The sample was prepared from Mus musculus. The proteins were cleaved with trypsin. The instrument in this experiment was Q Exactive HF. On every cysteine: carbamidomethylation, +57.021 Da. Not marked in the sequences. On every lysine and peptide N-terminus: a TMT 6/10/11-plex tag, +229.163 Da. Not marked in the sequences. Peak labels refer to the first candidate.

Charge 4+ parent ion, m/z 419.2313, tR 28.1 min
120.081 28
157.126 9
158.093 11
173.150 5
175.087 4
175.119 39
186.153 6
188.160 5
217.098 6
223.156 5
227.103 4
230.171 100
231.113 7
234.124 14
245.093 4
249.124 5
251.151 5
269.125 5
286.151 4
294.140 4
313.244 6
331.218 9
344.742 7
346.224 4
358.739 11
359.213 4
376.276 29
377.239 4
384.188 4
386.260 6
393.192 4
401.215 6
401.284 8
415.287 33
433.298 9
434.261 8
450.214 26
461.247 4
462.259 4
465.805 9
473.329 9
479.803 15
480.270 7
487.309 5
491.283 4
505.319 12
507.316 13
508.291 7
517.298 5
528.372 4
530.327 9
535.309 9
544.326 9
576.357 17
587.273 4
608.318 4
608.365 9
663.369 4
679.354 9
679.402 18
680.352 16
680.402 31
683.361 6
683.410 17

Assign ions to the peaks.
y1 +R = 175.119; y3 +SM = 393.192; y4 +G = 450.214; y5 +H = 587.273; y5++ = 294.140; b1 +E = 359.213; b2++ +K = 358.739; b4++ +IE = 479.803; b5++ +E = 544.326; y1-NH3 = 158.093; y4-NH3++ = 217.098; a1 = 331.218; intact tag = 230.171

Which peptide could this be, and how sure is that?
EKIEEHGSMR, probability 99%